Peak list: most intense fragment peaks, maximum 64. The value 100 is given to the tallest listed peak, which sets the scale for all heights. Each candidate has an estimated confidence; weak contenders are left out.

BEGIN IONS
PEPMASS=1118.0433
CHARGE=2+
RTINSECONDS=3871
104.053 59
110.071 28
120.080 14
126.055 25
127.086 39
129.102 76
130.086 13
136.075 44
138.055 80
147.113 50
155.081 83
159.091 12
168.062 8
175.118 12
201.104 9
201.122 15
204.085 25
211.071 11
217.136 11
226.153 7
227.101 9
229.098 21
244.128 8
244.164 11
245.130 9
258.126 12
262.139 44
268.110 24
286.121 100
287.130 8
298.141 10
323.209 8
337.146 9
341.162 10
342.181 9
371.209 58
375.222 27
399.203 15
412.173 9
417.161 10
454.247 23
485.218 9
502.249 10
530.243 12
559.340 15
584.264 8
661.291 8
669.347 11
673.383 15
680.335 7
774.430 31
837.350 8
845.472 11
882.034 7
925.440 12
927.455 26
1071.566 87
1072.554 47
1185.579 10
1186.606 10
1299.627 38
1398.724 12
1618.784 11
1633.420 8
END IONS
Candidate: GPMIMSGYVNNPEATNALIDK
Estimated probability: 0.99
Theoretical neutral mass: 2234.0711 Da | Error: +0.4 ppm | Explained intensity: 67% | Cleavages seen: 15 of 20 | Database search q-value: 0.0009
Matched peaks: 286.121 b3, 1071.566 y10, 155.081 b2, 129.102 y1-H2O, 104.053 imm. M, 371.209 a4, 147.113 y1, 262.139 y2, 136.075 imm. Y, 127.086 a2, 1299.627 y12, 774.430 y7, 375.222 y3, 268.110 b3-H2O, 229.098 internal PM, 673.383 y6, 559.340 y5, 399.203 b4, 130.086 y1-NH3, 530.243 b5, 258.126 a3, 1398.724 y13, 1618.784 y15, 217.136 internal MI-CO, 845.472 y8, 502.249 a5, 342.181 internal PMI, 245.130 internal MI, 201.104 internal PM-CO, 227.101 internal PE, 837.350 b8, 244.128 y2-H2O, 584.264 internal PEATNA

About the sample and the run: Protein digestion was performed with trypsin. Run on Q Exactive, fragmented with HCD.